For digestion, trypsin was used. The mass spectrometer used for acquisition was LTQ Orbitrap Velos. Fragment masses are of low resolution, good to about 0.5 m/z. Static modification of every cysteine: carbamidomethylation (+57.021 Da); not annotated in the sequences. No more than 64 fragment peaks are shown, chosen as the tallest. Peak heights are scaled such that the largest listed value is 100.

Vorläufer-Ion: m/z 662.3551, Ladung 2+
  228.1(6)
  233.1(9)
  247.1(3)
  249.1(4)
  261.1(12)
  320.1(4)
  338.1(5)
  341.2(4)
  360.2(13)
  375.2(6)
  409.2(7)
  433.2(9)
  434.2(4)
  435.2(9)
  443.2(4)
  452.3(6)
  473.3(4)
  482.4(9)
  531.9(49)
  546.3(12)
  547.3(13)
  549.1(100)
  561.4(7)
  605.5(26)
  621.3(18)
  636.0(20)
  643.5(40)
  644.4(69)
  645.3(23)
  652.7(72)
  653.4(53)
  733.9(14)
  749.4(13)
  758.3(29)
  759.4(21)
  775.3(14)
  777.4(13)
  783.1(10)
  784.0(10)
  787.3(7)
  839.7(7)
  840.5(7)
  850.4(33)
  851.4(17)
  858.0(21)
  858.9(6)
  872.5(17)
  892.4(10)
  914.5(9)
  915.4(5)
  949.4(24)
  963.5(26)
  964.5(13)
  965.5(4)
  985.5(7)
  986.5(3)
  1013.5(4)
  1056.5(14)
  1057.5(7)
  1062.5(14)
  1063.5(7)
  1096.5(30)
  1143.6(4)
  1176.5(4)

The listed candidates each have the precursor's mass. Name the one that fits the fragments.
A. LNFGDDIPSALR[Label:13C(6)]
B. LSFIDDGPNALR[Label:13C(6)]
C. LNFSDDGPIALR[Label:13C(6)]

Candidate A: LNFGDDIPSALR[Label:13C(6)].

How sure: very high
Marked peaks: 452.3 y4, 777.4 y7, 892.4 y8, 949.4 y9, 1096.5 y10, 228.1 b2, 375.2 b3, 547.3 b5, 775.3 b7, 872.5 b8, 1143.6 b11, 435.2 y4-NH3, 758.3 b7-NH3, 1013.5 b10-NH3, 549.1 y5 or y10++, 653.4 precursor-H2O++